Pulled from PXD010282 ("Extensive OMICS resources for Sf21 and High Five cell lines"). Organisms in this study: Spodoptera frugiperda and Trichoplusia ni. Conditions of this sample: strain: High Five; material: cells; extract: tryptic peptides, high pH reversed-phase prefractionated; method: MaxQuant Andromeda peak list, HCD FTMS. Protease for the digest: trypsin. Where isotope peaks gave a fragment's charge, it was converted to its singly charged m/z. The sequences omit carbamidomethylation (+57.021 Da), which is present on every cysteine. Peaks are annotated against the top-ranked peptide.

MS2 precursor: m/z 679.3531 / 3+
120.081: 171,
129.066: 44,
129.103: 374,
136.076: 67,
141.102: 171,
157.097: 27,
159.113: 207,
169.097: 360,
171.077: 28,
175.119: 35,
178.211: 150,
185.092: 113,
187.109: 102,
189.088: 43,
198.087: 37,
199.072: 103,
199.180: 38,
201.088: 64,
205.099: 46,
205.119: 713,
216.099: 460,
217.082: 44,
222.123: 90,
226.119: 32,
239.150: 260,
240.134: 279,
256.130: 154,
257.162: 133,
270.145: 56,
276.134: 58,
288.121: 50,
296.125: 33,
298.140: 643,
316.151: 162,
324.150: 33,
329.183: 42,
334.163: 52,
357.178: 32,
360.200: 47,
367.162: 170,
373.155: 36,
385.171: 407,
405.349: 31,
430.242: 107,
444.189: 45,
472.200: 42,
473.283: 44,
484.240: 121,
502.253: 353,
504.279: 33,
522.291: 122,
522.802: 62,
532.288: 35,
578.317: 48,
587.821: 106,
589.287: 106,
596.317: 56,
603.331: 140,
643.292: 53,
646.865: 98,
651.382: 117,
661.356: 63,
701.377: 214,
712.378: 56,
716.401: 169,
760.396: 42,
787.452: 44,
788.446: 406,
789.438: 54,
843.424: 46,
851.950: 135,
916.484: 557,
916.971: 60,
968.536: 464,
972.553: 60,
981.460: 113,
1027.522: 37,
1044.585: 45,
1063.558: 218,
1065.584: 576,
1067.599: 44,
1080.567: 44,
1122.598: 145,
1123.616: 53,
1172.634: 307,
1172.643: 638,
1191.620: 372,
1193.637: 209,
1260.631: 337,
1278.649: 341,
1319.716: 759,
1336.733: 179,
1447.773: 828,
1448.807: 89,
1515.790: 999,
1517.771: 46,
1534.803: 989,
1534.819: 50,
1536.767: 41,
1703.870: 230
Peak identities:
| m/z | ion |
|---|---|
| 205.119 | y2 +SV |
| 334.163 | y3 +E |
| 502.253 | y5 +PA |
| 589.287 | y6 +S |
| 257.162 | b2 +KQ |
| 651.382 | b6 |
| 788.446 | b7 +H |
| 430.242 | b8^2+ +A |
| 1172.643 | b11 +LAE |
| 1319.716 | b12 +F |
| 1447.773 | b13 +Q |
| 1534.803 | b14 +S |
| 851.950 | b16^2+ +PA |
| 187.109 | y2-H2O |
| 316.151 | y3-H2O |
| 484.240 | y5-H2O |
| 239.150 | b2-H2O |
| 240.134 | b2-NH3 |
| 120.081 | b2-H2O^2+ |
| 169.097 | b3-NH3^2+ |
| 578.317 | b11-NH3^2+ |
| 1517.771 | b14-NH3 |
| 157.097 | int PS-CO |
| 185.092 | int PS |
| 189.088 | int ES-CO |
| 198.087 | int QS-H2O |
| 199.072 | int ES-H2O |
| 201.088 | int AE |
| 216.099 | int QS |
| 217.082 | int ES |
| 226.119 | int QP |
| 256.130 | int SPA |
| 276.134 | int FQ |
| 288.121 | int AES |
| 298.140 | int PAE |
| 385.171 | int SPAE |
| 532.288 | int PSPIH |
| 603.331 | int PSPIHA |
Proposed sequence: KQPSPIHALAEFQSPAESV (prob. 99%)
PTMs: none; Chemical formula: C91H142N24O29; Precursor mass error: +0.0 ppm; Intensity explained: 52%; Order not shown by the fragments: K1-Q2, P3-I6, L9-E11, P15-A16, S18-V19